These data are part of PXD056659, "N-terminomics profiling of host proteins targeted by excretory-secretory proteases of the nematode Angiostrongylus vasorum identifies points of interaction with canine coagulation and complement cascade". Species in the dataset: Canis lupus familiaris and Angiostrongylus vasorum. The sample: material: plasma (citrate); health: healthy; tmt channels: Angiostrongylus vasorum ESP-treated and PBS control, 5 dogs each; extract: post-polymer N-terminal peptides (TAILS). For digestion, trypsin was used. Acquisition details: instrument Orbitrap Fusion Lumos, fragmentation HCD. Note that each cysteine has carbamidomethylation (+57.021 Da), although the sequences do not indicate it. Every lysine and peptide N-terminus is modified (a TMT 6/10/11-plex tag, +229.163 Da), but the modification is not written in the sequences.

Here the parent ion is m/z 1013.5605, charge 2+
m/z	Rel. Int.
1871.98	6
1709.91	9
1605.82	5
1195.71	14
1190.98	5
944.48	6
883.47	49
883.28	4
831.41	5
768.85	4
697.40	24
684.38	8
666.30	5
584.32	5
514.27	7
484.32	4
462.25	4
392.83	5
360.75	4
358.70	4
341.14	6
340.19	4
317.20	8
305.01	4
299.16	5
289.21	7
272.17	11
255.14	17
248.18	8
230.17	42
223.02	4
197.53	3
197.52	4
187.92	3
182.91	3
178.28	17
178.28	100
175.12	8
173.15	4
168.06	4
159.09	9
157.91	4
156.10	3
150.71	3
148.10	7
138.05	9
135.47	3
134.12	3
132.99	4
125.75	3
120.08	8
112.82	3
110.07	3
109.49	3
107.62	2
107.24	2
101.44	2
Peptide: SPSQSDINQITQLLPR
Confidence: 80%
Other candidates: nothing close
Observed mass: 2025.106 Da
Assignments: 230.17 whole tag | 255.14 y2-NH3 | 1195.71 y10 | 272.17 y2 | 1709.91 y15 | 175.12 y1 | 317.20 b1 | 289.21 a1 | 944.48 b7 | 831.41 b6